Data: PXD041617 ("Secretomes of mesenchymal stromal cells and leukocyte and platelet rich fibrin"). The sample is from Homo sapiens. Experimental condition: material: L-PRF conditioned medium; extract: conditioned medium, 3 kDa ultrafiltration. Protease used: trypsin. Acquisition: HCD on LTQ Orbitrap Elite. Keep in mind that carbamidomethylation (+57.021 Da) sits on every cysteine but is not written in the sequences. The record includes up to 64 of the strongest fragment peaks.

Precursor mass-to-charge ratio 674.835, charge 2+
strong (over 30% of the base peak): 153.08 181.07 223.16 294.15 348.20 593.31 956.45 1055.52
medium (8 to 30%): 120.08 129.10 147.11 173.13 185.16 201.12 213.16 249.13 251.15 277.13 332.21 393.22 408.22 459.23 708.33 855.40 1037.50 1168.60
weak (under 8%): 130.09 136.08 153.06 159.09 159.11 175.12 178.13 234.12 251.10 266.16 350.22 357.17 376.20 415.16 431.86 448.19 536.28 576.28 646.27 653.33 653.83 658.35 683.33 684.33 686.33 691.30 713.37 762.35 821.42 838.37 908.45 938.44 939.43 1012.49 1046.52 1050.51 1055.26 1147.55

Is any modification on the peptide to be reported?
Yes, modified as follows: carbamylation on the N-terminus.

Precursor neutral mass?
The value is 1347.655 Da, the product of (m/z − 1.00728) and 2.

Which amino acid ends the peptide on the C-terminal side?
It is lysine (K).

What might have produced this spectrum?
- (carb)-HIVTFDGQNFK | probable, 90%

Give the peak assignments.
y1: 147.11
y3: 408.22
y4: 536.28
y5: 593.31
y6: 708.33
y7: 855.40
y8: 956.45
y9: 1055.52
y10: 1168.60
b1: 181.07
b2: 294.15
b3: 393.22
y1-H2O: 129.10
y1-NH3: 130.09
y5-NH3: 576.28
y6-NH3: 691.30
y7-NH3: 838.37
y8-H2O: 938.44
y8-NH3: 939.43
y9-H2O: 1037.50
a1: 153.08
a2: 266.16
int. VT-CO: 173.13
int. IV-CO: 185.16
int. VT: 201.12
int. IV: 213.16
int. DGQN: 415.16
imm(F): 120.08

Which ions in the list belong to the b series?
b1, b2 and b3.

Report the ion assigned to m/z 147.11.
Ion y1 is the peak at m/z 147.11: the last residue (K), charge 1+.